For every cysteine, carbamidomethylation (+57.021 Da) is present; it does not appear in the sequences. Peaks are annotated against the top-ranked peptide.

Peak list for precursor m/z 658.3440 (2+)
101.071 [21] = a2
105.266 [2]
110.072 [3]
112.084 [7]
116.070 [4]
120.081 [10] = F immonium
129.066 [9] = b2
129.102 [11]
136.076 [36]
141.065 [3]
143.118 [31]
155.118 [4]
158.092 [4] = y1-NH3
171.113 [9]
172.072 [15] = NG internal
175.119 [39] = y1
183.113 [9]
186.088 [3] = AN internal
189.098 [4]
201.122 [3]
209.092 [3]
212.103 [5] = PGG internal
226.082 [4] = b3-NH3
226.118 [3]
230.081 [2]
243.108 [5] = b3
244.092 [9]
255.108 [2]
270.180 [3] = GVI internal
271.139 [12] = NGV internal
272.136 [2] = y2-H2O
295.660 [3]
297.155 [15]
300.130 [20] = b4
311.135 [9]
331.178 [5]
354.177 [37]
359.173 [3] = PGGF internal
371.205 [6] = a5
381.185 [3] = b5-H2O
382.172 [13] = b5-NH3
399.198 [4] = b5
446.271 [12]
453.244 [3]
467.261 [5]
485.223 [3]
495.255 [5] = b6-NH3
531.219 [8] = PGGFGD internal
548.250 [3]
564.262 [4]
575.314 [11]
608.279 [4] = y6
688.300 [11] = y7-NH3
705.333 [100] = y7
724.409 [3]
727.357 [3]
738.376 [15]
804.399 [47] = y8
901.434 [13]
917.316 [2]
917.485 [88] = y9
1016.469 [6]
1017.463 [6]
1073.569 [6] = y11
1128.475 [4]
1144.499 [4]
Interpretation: GANGVIVPGGFGDR
Reliability: almost certain, 99%
Precursor error: +4.1 ppm
Bond coverage: 8 of 13
Source protein: CTP synthase (pyrG, S5ZJN6)
Measured neutral mass: 1314.673 Da
Residues the ladder does not order: G1-A2, G9-D13
Probable co-eluting peptide: AVQDYYESLAR, charge 2, m/z 657.82; its peaks: 171.113 -> b2, 446.271 -> y4, 575.314 -> y5, 738.376 -> y6, 1016.469 -> y8

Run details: Cleavage enzyme: trypsin. The instrument used was Q Exactive.